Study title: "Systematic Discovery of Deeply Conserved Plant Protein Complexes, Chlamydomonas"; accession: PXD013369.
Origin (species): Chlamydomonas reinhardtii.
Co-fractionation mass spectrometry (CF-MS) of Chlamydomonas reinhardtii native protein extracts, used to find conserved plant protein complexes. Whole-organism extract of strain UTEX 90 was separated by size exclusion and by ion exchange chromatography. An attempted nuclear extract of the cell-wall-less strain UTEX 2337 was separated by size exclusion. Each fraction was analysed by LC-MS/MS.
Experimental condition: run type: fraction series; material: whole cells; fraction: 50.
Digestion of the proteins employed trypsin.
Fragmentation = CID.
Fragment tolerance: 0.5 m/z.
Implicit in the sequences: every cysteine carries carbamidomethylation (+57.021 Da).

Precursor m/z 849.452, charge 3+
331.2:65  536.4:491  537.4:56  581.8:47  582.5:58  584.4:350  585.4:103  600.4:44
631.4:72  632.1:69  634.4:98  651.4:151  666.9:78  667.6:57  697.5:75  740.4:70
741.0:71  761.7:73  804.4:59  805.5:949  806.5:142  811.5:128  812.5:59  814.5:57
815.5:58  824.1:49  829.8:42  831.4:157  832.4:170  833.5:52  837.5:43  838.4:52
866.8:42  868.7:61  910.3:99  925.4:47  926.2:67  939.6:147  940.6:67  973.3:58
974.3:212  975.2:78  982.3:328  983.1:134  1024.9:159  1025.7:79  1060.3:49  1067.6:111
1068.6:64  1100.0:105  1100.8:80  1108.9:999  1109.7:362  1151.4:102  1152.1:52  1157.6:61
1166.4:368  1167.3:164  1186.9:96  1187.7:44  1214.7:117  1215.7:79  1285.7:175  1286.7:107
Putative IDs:
1) SKDPATGASPLHVAFQQNLPQIAR, probability 99%
Modifications: none
Molecular formula: C112H180N34O34
Theoretical neutral mass: 2545.3401 Da
Bonds covered: 18 of 23
Residues the ladder does not order: S1-K2, G7-A8, P10-L11, P20-I22
Interpreted peaks:
1108.9 → y_21++
1166.4 → y_22++
584.4 → y_5
982.3 → b_19++
974.3 → y_18++
1285.7 → y_11
1024.9 → y_19++
939.6 → y_8
811.5 → y_7
1214.7 → y_10
1067.6 → y_9
1286.7 → y_11 M+1
585.4 → y_5 M+1
1151.4 → b_22++
910.3 → y_16++
1186.9 → b_23++
1215.7 → y_10 M+1
666.9 → b_14++
697.5 → y_6
761.7 → y_13++
631.4 → b_13++
740.4 → b_15++
940.6 → y_8 M+1
331.2 → b_3
1068.6 → y_9 M+1
868.7 → b_17++
812.5 → y_7 M+1
804.4 → b_16++
815.5 → b_9
1060.3 → y_20++
581.8 → b_12++
600.4 → b_6
866.8 → y_15++